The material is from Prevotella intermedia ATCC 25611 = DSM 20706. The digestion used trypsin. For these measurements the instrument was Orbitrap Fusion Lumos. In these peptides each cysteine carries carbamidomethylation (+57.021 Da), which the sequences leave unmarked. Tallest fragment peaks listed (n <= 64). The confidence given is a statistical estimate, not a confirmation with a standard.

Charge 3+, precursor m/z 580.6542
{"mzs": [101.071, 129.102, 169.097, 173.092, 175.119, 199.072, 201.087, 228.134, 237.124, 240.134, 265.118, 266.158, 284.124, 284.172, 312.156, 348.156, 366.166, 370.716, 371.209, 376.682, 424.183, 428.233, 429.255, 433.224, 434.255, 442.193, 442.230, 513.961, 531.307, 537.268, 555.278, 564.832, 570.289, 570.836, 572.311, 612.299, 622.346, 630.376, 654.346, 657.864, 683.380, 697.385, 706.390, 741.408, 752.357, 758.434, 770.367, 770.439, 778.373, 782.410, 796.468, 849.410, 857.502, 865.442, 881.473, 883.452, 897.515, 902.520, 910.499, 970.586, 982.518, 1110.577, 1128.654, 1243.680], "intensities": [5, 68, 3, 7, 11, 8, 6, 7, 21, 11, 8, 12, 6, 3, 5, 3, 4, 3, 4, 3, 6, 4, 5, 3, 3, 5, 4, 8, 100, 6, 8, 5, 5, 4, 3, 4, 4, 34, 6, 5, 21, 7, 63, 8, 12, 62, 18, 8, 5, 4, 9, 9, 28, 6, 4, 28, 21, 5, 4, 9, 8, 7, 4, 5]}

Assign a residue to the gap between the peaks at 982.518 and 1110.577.
The observed gap, 128.059, agrees with the residue mass of glutamine (Q), 128.059.

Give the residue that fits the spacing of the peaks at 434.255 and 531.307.
The gap comes to 97.052. The residue that fits is proline (P), residue mass 97.053.

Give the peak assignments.
175.12	y1
434.26	y3
531.31	y4
266.16	y4 2+
630.38	y5
758.43	y6
857.50	y7
429.26	y7 2+
970.59	y8
1128.65	y10
564.83	y10 2+
1243.68	y11
622.35	y11 2+
657.86	y12 2+
706.39	y13 2+
770.44	y14 2+
513.96	y14 3+
201.09	b2
612.30	b6
770.37	b8
883.45	b9
442.23	b9 2+
982.52	b10
1110.58	b11
741.41	y6-NH3
371.21	y6-NH3 2+
697.39	y13-H2O 2+
312.16	b3-NH3
240.13	b5-H2O 2+
752.36	b8-H2O
376.68	b8-H2O 2+
865.44	b9-H2O
433.22	b9-H2O 2+
173.09	a2
169.10	PA internal
228.13	VQ internal
284.12	PAD internal
442.19	PADGT internal
555.28	PADGTL internal
101.07	Q immonium

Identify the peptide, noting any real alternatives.
1. AEKPADGTLVQVPMKR (confidence 0.99)
Likely interfering peptide: TYTISVNVHK/2 at m/z 581.32, with b2 265.12, y2 284.17, b3 366.17, y6 683.38, y7 796.47, y8 897.52